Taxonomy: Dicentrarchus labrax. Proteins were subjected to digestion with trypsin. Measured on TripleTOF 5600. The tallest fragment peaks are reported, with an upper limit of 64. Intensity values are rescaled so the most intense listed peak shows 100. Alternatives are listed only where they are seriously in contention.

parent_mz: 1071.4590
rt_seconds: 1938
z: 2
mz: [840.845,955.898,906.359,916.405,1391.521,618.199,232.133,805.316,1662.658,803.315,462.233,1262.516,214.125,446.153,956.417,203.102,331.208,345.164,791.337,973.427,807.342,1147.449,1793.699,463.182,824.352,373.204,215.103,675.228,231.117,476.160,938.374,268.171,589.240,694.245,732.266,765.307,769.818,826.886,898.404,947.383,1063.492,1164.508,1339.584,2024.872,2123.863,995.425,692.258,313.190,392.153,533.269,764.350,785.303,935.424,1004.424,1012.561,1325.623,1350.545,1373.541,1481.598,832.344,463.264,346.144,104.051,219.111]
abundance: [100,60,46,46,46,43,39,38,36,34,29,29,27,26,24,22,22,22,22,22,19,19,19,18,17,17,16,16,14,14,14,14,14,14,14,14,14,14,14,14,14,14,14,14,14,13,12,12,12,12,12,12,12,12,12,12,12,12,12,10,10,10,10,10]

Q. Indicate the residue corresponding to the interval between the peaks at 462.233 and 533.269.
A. Difference 71.036, in line with alanine (A) (residue mass 71.037).

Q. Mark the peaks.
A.
840.845: b17^2
955.898: b19^2
906.359: b18^2
916.405: b10
1391.521: b14
618.199: b7
232.133: y2
805.316: b16^2
1662.658: b17-H2O
803.315: b9
462.233: y4
1262.516: b13
446.153: b5
973.427: b11
1147.449: b12
1793.699: b18-H2O
463.182: int. DEFA
215.103: y2-NH3
675.228: b8
231.117: int. MV
769.818: b15^2
898.404: b10-H2O
947.383: b19-NH3^2
1339.584: y12
2024.872: b20
533.269: y5
785.303: b9-H2O
1004.424: b20-NH3^2
1373.541: b14-H2O
832.344: b17-NH3^2
104.051: immonium M
219.111: int. FA

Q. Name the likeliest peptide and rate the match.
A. AGDSDGDGKIGC[Propionamide]DEFAAMVNV 99%

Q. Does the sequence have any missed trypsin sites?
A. 1: after K9.

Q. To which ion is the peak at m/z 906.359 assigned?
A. Ion b18^2 is the peak at m/z 906.359: the first 18 residues (AGDSDGDGKIGCDEFAAM), charge 2+.

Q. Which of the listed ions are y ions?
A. y2, y4, y5 and y12.